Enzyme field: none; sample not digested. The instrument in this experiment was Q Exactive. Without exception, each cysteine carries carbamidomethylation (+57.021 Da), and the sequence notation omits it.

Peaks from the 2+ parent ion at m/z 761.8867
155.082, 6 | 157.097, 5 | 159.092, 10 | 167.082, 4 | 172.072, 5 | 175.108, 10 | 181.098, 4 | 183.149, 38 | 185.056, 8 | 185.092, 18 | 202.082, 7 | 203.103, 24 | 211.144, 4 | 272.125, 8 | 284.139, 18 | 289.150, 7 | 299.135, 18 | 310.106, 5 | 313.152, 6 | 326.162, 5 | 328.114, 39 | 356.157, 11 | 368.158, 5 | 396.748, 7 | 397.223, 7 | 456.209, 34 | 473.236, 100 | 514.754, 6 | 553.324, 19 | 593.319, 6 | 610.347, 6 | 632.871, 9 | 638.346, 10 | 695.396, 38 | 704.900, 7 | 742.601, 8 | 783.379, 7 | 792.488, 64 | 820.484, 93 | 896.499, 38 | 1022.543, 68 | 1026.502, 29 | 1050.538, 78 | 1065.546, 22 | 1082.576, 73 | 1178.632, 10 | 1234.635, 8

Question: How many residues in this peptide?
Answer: It has 14 residues.

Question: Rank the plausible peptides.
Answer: DDPIWRGPLPSNGV
Estimated probability: 0.99
Close rivals: none close

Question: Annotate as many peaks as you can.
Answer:
  155.082 GP internal
  157.097 y2-H2O
  159.092 imm(W)
  167.082 PS-H2O internal
  172.072 NG internal
  175.108 y2
  183.149 PI-CO internal
  185.092 PS internal
  202.082 SN internal
  211.144 PI internal
  272.125 y3-NH3
  289.150 y3
  299.135 PSN internal
  310.106 b3-H2O
  328.114 b3
  356.157 PSNG internal
  397.223 PIW internal
  456.209 y5-NH3
  473.236 y5
  553.324 PIWR internal
  610.347 PIWRG internal
  638.346 y12-NH3(2+)
  783.379 b6
  896.499 y9
  1022.543 a9
  1050.538 b9
  1065.546 y10-NH3
  1082.576 y10
  1178.632 y11-NH3